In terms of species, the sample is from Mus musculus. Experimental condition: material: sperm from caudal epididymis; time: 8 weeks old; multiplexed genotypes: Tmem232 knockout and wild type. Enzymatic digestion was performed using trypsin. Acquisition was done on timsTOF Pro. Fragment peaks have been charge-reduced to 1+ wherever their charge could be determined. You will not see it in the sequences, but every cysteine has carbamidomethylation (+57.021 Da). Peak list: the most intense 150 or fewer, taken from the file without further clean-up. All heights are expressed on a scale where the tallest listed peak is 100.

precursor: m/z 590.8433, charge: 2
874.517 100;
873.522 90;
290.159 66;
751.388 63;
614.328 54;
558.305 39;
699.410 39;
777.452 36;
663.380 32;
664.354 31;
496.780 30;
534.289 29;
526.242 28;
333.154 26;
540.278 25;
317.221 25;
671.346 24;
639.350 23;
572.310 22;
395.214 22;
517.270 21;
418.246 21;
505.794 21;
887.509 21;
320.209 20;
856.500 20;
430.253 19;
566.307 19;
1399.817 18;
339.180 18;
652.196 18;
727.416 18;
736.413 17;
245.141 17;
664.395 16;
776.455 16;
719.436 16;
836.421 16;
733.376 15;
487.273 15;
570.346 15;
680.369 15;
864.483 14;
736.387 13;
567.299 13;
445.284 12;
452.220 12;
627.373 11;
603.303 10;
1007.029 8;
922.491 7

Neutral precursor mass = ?
Take the m/z, subtract 1.00728, multiply what remains by 2, and you get 1179.672 Da.

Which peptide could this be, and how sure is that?
* GIHPLAFQGLK	99%

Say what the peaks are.
317.221 (y3), 445.284 (y4), 663.380 (y6), 776.455 (y7), 873.522 (y8), 505.794 (y9^2), 736.413 (b7), 864.483 (b8), 856.500 (y8-NH3), 290.159 (b3-H2O), 333.154 (internal-FQG), 614.328 (internal-PLAFQG)

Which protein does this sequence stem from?
Podocan (Podn, Q7TQ62), residues 350 to 360.